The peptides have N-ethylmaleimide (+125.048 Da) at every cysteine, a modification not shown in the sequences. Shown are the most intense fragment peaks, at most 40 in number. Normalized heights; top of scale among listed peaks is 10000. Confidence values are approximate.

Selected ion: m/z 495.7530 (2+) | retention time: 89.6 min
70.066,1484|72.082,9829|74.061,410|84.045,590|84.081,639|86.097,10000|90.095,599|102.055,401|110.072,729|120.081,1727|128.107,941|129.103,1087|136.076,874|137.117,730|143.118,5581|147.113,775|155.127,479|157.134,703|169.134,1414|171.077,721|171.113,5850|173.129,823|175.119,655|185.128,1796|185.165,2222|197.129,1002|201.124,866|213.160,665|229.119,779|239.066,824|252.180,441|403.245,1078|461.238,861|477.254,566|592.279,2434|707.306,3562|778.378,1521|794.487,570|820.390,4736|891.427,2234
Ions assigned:
ion	m/z
y1 +R[+10.0083]	185.13
y3 +FE	461.24
y4 +M	592.28
y5 +D	707.31
y6 +L	820.39
y7 +A	891.43
b2 +VA	171.11
a2	143.12
int(LD-CO)	201.12
int(LD)	229.12
imm. V	72.08
imm. E-H2O	84.05
imm. L/I	86.10
imm. E	102.06
imm. F	120.08
Candidate: VALDMFER[+10.0083] (99%)
Modifications: a heavy SILAC label on R8
Calculated monoisotopic mass: 989.4880 Da
Matched intensity: 70%
Bond coverage: 6 of 7
Protein's organism: Drosophila melanogaster
Observed mass: 989.491 Da
Order not shown by the fragments: F6-E7

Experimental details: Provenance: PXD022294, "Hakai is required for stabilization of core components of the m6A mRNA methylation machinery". Organism(s): Drosophila melanogaster. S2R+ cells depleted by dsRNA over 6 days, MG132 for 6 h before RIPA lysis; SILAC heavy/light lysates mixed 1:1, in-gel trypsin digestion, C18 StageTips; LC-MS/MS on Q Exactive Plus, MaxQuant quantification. Sample conditions: strain: S2R+; material: cells; silac mix: Hakai knockdown (heavy) vs lacZ control knockdown (light), forward. The peptides come from proteins digested with trypsin. Instrument: Q Exactive Plus, HCD.